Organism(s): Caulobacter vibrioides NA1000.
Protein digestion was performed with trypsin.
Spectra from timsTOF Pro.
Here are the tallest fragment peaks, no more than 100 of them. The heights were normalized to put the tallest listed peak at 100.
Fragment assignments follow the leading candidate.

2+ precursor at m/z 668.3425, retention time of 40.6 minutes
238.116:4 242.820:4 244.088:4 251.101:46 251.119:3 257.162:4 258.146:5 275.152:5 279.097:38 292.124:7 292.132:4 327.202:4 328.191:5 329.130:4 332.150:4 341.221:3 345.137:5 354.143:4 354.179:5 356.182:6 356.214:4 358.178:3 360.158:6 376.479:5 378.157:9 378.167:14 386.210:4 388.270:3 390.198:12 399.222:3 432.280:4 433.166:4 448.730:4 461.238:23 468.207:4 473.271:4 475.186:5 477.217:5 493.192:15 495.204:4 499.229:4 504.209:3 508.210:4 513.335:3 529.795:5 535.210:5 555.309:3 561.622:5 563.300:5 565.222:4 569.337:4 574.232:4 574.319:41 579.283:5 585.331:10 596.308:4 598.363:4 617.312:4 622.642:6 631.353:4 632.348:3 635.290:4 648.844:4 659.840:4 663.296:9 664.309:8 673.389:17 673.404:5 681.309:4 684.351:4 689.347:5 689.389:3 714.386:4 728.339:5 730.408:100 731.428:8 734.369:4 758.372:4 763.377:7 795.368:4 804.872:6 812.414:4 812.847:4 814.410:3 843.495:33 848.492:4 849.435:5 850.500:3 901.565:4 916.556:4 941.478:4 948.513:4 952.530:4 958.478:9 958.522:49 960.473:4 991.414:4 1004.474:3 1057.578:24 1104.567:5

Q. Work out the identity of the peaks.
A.
m/z 251.101: a2+
m/z 257.162: y2-H2O+
m/z 258.146: y2-NH3+
m/z 279.097: b2+
m/z 328.191: y6-H2O++
m/z 341.221: internal GVLA
m/z 360.158: b3-H2O+
m/z 378.167: b3+
m/z 390.198: y3+
m/z 399.222: internal VLAD
m/z 461.238: y4+
m/z 475.186: b4-H2O+
m/z 493.192: b4+
m/z 574.319: y5+
m/z 663.296: b6+
m/z 673.389: y6+
m/z 730.408: y7+
m/z 843.495: y8+
m/z 958.522: y9+
m/z 1057.578: y10+

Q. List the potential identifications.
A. DYVDLGVLADQK
Posterior probability: 0.99